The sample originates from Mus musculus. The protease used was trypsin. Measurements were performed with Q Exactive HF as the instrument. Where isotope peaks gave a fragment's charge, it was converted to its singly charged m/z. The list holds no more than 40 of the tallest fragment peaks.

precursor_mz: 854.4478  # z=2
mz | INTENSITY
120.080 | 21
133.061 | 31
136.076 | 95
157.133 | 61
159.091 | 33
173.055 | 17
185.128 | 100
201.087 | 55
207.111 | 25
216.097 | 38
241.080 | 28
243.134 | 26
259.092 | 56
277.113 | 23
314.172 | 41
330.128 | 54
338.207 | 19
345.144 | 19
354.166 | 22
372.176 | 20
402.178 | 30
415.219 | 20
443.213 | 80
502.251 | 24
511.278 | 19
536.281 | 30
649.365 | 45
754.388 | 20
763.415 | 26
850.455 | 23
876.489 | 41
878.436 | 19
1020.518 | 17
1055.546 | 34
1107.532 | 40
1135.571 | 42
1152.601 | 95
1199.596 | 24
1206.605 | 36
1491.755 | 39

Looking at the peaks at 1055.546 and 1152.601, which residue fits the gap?
Spacing 97.055 -> proline (P), residue mass 97.053.

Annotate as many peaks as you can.
133.061 -> y1; 277.113 -> y3; 754.388 -> y7; 1055.546 -> y10; 1152.601 -> y11; 185.128 -> b2; 314.172 -> b3; 443.213 -> b4; 173.055 -> y2-NH3; 1135.571 -> y11-NH3; 157.133 -> a2; 415.219 -> a4; 330.128 -> internal AEE; 354.166 -> internal EEL-H2O; 372.176 -> internal EEL; 536.281 -> internal PSLTH; 649.365 -> internal PSLTHL

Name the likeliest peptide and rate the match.
LAEELPSLTHLNLSGN 99%

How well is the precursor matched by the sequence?
Compared with the calculated m/z (854.4492), the error amounts to -1.7 ppm.

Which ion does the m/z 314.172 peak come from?
The identity of the m/z 314.172 peak is b3: the first 3 residues (LAE), charge 1+.

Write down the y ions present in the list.
y1, y3, y7, y10 and y11.